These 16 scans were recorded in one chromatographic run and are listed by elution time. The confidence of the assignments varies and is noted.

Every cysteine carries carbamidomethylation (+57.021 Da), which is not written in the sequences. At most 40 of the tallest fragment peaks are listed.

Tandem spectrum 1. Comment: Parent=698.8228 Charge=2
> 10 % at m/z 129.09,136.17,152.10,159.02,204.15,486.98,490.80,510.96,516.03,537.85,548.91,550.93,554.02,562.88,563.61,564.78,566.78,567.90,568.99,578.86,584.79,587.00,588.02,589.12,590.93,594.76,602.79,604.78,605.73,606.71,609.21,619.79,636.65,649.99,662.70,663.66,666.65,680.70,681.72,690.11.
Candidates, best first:
- NTSDKDM(+15.99)SGLQGK: 90%
Error: +0.7 ppm
Matched peaks: 129.09: y1-18 | 204.15: y2 | 690.11: prec-18^2

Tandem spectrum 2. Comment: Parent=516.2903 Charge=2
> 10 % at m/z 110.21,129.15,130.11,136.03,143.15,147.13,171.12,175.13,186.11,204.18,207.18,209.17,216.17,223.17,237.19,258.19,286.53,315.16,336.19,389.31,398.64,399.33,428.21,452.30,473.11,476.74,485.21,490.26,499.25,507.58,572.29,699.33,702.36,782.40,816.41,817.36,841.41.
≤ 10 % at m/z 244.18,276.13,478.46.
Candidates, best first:
- SKNAELIEK: 99%
Error: +0.2 ppm
Matched peaks: 129.15: y1-18 | 816.41: y7 | 147.13: y1 | 216.17: b2 | 507.58: prec-18^2 | 258.19: y2-18 | 702.36: y6 | 817.36: y7 isotope | 389.31: y3 | 276.13: y2

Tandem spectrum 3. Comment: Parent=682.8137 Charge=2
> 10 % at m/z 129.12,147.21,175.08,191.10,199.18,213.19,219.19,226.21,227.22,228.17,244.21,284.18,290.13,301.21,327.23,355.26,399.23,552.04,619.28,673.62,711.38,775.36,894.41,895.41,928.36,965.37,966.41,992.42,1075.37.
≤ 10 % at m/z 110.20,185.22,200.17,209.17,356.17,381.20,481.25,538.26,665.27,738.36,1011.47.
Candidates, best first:
- M(+15.99)AAGENPAAEM(+15.99)IK: 90%
Error: +1.2 ppm
Matched peaks: 219.19: b2 | 129.12: y1-18 | 191.10: a2 | 147.21: y1 | 775.36: y7 | 290.13: b3 | 1075.37: y10 | 538.26: y10^2

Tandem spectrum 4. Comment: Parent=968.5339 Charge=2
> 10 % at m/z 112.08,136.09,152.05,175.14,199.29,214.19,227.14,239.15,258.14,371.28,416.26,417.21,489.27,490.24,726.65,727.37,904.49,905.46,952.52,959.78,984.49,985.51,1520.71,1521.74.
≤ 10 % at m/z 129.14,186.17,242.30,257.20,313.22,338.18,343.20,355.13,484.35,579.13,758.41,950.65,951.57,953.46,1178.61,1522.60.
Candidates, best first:
- IIAGEIQARPEQVDAAVR: 90%
Error: -0.3 ppm
Matched peaks: 416.26: y4 | 175.14: y1 | 984.49: y9 | 199.29: a2 | 1520.71: b14 | 985.51: y9 isotope | 1521.74: b14 isotope | 959.78: prec-18^2 | 417.21: y4 isotope | 227.14: b2 | 727.37: y13^2 | 952.52: b9 | 953.46: b9 isotope | 758.41: y7 | 338.18: b4-17 | 484.35: b5 | 355.13: b4 | 1178.61: b11 | 257.20: y2-17

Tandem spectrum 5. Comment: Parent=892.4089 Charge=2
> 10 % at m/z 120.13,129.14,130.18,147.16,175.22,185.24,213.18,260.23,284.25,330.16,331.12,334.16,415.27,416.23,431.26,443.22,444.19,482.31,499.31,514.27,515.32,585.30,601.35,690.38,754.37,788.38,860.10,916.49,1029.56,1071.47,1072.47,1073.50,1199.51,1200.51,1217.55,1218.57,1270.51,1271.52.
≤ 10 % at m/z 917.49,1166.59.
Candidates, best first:
- (-17.03)-QAM(+15.99)IAAGAPADCEPQVR: 99%
Error: +0.2 ppm
Matched peaks: 330.16: b3 | 1071.47: y9 | 443.22: b4 | 415.27: a4 | 514.27: b5 | 499.31: y4 | 1072.47: y9 isotope | 1199.51: y11 | 788.38: y6 | 175.22: y1 | 1200.51: y11 isotope | 1270.51: y12 | 585.30: b6 | 444.19: b4 isotope | 482.31: y4-17 | 1271.52: y12 isotope | 515.32: b5 isotope

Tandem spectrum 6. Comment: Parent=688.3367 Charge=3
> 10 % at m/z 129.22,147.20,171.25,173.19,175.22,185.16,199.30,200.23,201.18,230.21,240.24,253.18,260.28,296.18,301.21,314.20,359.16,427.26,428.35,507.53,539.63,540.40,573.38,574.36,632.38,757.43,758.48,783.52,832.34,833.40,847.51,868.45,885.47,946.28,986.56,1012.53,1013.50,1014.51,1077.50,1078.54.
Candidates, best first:
- EKQDESCSLTQALPSELK: 90%
Error: -0.3 ppm
Matched peaks: 573.38: y5 | 539.63: b9^2 | 757.43: y7 | 129.22: y1-18 | 574.36: y5 isotope | 758.48: y7 isotope | 240.24: b2-18 | 986.56: y9 | 230.21: a2 | 260.28: y2 | 868.45: y8-17 | 147.20: y1 | 1077.50: b9 | 359.16: b6^2 | 946.28: b8-18 | 885.47: y8

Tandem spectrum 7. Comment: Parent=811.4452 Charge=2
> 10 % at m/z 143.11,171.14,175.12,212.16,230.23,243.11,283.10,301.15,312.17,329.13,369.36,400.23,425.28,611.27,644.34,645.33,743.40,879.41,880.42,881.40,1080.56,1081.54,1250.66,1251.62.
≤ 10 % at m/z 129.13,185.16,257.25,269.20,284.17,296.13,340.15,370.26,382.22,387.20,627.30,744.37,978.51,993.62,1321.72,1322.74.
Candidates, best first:
- AASAAGLSIHVPFAPGR: 99%
Error: +1.4 ppm
Matched peaks: 644.34: y6 | 880.42: y8 | 645.33: y6 isotope | 1080.56: y10 | 329.13: y3 | 175.12: y1 | 743.40: y7 | 1250.66: y12 | 879.41: b10 | 312.17: y3-17 | 283.10: b4-18 | 212.16: b3-18 | 1081.54: y10 isotope | 881.40: y8 isotope | 1251.62: y12 isotope | 230.23: b3 | 143.11: b2 | 611.27: b8-18 | 400.23: y4 | 301.15: b4 | 1321.72: y13 | 993.62: y9 | 1322.74: y13 isotope | 382.22: y4-18 | 627.30: y6-17 | 744.37: y7 isotope | 978.51: b11

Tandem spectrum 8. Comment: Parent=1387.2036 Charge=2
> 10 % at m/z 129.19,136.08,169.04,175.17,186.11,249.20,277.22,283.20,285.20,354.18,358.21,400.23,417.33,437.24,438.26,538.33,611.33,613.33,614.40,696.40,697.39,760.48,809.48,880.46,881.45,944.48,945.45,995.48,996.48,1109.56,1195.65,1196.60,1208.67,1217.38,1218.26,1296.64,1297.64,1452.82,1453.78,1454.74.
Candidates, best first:
- LYPANATTNSSHGVTSIDAIM(+15.99)PVLER: 60%
Matched peaks: 613.33: y5 or b6-17 | 175.17: y1 | 1296.64: b13-18 | 1297.64: b13-18 isotope | 417.33: y3 | 136.08: immonium Y | 249.20: a2 | 277.22: b2 | 944.48: y8 | 760.48: y6 | 400.23: y3-17 | 945.45: y8 isotope

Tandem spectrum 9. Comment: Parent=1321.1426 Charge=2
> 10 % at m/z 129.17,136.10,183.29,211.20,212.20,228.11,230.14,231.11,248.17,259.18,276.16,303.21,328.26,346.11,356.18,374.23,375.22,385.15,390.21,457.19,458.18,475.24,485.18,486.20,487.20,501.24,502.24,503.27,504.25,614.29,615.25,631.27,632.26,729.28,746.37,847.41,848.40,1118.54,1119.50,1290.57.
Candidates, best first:
- QFSGTQPLYTLDGDGTLTNNQSGVK: 90%
Error: +1.5 ppm
Matched peaks: 632.26: y6 or b6-17 | 847.41: y8 | 504.25: b5-17 | 503.27: b5-18 | 746.37: y7 or b7 | 228.11: y2-18 | 248.17: a2 | 1118.54: y11 | 1290.57: y13 | 390.21: y4 | 631.27: b6-18 | 276.16: b2 | 848.40: y8 isotope | 1119.50: y11 isotope | 136.10: immonium Y | 729.28: b7-17 | 129.17: y1-18 | 259.18: b2-17 | 303.21: y3 | 346.11: b3-17

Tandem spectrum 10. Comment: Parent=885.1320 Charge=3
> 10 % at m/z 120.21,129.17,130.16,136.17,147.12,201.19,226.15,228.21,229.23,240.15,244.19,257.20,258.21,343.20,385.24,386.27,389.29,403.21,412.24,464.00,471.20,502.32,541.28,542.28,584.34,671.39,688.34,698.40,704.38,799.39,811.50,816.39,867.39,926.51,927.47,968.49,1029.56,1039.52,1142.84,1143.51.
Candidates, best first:
- DINKAGLVDILGASGAENVQGEVQQK: 99%
Error: +0.9 ppm
Matched peaks: 926.51: b9 | 688.34: y6 | 201.19: a2 | 502.32: y4 | 385.24: y3-18 | 147.12: y1 | 542.28: b5 | 816.39: y7 | 403.21: y3 | 811.50: b8 | 927.47: b9 isotope | 1039.52: b10 | 343.20: b3 | 229.23: b2 | 464.00: b9^2 | 671.39: y6-17 | 1029.56: y9 | 257.20: y2-18 | 471.20: b4 | 704.38: b15-17^2 or b15-18^2

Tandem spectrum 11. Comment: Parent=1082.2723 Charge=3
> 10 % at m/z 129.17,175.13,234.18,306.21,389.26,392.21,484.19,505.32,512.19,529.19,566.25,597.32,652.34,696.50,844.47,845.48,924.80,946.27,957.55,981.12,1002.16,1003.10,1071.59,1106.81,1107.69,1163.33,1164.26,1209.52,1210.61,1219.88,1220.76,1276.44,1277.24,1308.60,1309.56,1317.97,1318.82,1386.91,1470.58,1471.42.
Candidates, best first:
- KIPAHM(+15.99)IIIASHRPDITTYLLGSNAAAVVR: 60%
Matched peaks: 1219.88: y23^2 | 1276.44: y24^2 | 1163.33: y22^2 | 1106.81: y21^2 | 392.21: b4-18 | 1002.16: y28^3 | 844.47: y9 | 175.13: y1 | 957.55: y10 | 566.25: b15^3 | 946.27: y26^3 | 845.48: y9 isotope

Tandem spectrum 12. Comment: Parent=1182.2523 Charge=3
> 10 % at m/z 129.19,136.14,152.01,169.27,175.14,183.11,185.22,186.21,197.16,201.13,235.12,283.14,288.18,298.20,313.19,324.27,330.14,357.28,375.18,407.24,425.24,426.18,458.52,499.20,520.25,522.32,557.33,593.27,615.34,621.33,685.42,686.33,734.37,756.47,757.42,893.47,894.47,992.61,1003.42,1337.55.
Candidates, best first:
- (-17.03)-QIVTLTYPHIGNVGTNDADEESSQVHAQGLVIR: 90%
Error: -6.9 ppm
Matched peaks: 425.24: b4 | 136.14: immonium Y | 175.14: y1 | 893.47: y8 | 407.24: b4-18 | 756.47: y7 | 621.33: b6-18 | 894.47: y8 isotope | 557.33: y5 | 197.16: a2 | 1003.42: y28^3 | 992.61: y9 | 288.18: y2 | 685.42: y6 | 324.27: b3

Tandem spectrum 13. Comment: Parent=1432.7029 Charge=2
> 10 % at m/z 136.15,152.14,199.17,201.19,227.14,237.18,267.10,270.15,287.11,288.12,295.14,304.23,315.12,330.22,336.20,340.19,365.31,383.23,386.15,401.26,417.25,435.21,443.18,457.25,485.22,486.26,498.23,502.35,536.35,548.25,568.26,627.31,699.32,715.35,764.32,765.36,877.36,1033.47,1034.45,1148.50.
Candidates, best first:
- ILLSSM(+15.99)PGCAVTEVEIDGVLHEYSTK: 90%
Error: -2.5 ppm
Matched peaks: 227.14: b2 | 764.32: y6 | 1033.47: y9 | 498.23: y4 | 877.36: y7 | 199.17: a2 | 627.31: y5 | 1034.45: y9 isotope | 765.36: y6 isotope | 340.19: b3 | 1148.50: y10 | 136.15: immonium Y

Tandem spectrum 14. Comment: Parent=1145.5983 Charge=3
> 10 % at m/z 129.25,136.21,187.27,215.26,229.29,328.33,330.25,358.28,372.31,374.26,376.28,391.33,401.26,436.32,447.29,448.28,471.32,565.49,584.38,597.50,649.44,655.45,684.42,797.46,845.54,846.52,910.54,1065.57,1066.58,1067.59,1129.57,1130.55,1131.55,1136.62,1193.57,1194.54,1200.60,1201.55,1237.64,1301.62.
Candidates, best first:
- LDVSTTESLLIDKAQQLTLTAPEM(+15.99)TALVGGM(+15.99)R: 60%
Matched peaks: 436.32: y4 | 1193.57: y11 | 597.50: y11^2 | 1194.54: y11 isotope | 229.29: b2 | 328.33: b3 | 1301.62: y24^2

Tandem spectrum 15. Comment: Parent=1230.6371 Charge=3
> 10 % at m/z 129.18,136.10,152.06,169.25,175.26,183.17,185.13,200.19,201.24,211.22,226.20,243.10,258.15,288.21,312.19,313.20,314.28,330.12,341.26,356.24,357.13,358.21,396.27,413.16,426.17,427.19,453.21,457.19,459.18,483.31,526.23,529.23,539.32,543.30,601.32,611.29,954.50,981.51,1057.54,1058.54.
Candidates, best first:
- NQLTTQQLINGVAGTDFM(+15.99)LKGETDELAALVAQQR: 60%
Matched peaks: 152.06: y2^2 | 243.10: b2 | 175.26: y1 | 413.16: y3-18 | 601.32: y5 | 356.24: b3 | 226.20: b2-17 | 457.19: b4

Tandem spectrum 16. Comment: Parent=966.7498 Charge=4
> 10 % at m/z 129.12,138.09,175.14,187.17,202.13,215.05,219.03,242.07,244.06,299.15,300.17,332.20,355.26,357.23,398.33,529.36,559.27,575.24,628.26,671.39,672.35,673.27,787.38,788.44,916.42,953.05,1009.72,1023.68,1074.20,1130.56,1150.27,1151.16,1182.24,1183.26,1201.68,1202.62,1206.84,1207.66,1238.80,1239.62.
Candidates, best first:
- AM(+15.99)LQDIATLTGGTVISEEIGM(+15.99)ELEKATLEDLGQAKR: 90%
Error: +4.1 ppm
Matched peaks: 1182.24: y21^2 | 219.03: b2 | 672.35: y6 | 1238.80: y22^2 | 953.05: y17^2 | 175.14: y1 | 559.27: y5 | 1130.56: y10 | 575.24: b5 | 673.27: y6 isotope | 332.20: b3 | 1074.20: y19^2 | 1009.72: y18^2 | 916.42: y8 | 1201.68: y11 | 787.38: y7

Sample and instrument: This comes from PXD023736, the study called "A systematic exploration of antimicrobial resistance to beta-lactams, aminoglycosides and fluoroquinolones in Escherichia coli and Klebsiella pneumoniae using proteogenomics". organism=Escherichia coli. Overnight Mueller-Hinton II broth cultures pelleted; lysis in deoxycholate buffer with heat and sonication, reduction, alkylation, acetone precipitation, trypsin digestion; nano-LC C18 90-min gradient, Orbitrap Fusion Lumos DDA, HCD with ion trap MS/MS. Sample conditions: material: cell pellet; medium: Mueller-Hinton II broth; time: overnight culture. Digestion enzyme: trypsin. Fragmentation by HCD; spectra measured on Orbitrap Fusion Lumos. Fragments were measured at unit resolution, so match them within 0.5 m/z.